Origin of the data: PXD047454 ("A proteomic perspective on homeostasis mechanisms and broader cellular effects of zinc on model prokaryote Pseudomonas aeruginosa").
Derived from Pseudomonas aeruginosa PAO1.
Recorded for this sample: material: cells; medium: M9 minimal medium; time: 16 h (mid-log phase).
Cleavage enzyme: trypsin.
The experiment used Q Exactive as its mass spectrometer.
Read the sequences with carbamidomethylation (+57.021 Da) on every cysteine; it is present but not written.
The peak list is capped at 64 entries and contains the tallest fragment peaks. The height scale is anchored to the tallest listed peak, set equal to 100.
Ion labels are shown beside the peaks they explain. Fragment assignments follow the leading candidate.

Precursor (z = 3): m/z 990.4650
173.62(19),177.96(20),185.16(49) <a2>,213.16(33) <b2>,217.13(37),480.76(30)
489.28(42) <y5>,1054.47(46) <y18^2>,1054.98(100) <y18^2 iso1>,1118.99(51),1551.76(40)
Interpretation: VINPFYGAPQSIYSDHFQWDDGVTGR [possible]
Observed mass: 2968.373 Da